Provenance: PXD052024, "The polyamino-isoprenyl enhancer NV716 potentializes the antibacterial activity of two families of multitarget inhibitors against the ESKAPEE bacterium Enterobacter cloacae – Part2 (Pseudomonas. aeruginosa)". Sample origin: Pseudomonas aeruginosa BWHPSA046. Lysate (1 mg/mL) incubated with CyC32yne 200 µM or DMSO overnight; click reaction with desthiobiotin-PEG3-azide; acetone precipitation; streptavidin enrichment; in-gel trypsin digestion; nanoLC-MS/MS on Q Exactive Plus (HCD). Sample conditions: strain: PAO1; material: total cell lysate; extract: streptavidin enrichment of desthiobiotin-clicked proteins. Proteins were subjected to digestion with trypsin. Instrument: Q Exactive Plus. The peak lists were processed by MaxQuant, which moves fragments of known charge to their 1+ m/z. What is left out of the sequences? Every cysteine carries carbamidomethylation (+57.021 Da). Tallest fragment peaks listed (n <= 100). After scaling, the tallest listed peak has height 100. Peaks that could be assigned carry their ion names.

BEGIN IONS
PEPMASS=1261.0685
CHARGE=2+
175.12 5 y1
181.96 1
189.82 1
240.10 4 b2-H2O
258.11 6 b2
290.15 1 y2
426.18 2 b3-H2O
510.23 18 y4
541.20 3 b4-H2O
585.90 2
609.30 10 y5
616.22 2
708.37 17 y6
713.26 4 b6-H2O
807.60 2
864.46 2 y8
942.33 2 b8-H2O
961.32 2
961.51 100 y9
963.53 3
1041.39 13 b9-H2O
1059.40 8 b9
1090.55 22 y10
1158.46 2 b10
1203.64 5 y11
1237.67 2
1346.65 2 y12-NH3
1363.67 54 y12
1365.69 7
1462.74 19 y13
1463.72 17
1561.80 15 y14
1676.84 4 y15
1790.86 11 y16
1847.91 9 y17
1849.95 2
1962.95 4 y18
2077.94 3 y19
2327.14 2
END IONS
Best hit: EQWDDGNN(+0.98)VVCLEPGVVVGYDR [90%]; or EQWDDGN(+0.98)NVVCLEPGVVVGYDR [5%]
Modified residues: deamidation on N8
Backbone bonds with an ion: 18 of 21
Protein: Arginine deiminase (arcA, P13981)
Protein's organism: Pseudomonas aeruginosa
Order not fixed by the main ion series: E1-Q2, G15-V16, G19-Y20